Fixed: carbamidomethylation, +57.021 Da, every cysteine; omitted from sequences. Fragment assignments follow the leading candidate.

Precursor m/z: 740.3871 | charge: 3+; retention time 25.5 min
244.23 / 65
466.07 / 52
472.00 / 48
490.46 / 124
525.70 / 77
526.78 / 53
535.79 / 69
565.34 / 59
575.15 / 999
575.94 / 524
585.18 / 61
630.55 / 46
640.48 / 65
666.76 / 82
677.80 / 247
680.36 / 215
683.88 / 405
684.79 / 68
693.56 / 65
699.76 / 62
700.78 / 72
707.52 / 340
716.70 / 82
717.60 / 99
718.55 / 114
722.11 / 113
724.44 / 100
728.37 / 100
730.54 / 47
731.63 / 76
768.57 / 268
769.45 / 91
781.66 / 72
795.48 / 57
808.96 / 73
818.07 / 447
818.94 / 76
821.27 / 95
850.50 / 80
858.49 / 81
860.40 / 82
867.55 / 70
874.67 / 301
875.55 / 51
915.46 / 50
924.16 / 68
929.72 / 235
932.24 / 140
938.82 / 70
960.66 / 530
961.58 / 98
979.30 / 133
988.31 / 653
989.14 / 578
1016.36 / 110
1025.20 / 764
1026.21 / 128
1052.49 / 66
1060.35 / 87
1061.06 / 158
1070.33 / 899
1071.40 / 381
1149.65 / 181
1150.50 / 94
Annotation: [(860.40, "y8"), (1070.33, "y10"), (535.79, "y10++"), (699.76, "y13++"), (768.57, "y14++"), (818.07, "y15++"), (874.67, "y16++"), (932.24, "y17++"), (960.66, "y18++"), (1025.20, "y19++"), (1060.35, "y20++"), (707.52, "y20+++"), (472.00, "b5"), (585.18, "b6"), (821.27, "b8"), (575.15, "b11++"), (680.36, "b13++"), (795.48, "b15++"), (867.55, "b17++"), (988.31, "b19++"), (858.49, "b17-H2O++"), (979.30, "b19-H2O++"), (683.88, "y19+++ or b7"), (1071.40, "y10 13C")]
Assignment: VAEGDIVHRGDPLTEGSIEPK
Estimated confidence: 0.99
Formula: C95H155N27O34
Theoretical neutral mass: 2218.1230 Da
Explained intensity: 61%
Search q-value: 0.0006
Protein match: DNA-directed RNA polymerase subunit beta' (rpoC, A0A2T5IJC0)
Observed mass: 2218.139 Da
Stretches of unproven order: R9-D11, P12-L13, T14-E15, G16-S17, I18-E19, P20-K21

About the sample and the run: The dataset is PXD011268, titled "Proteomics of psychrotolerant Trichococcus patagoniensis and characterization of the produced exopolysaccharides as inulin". Source species: Trichococcus patagoniensis. Experimental condition: strain: DSM 18806T; material: cells; treatment: growth at 30 °C; extract: French press lysate, in-gel tryptic digest; fraction: gel slice a. The proteins underwent trypsin digestion. For these measurements the instrument was LTQ Orbitrap and fragmentation was done by CID. Low-resolution MS/MS; allow 0.5 m/z on fragment masses.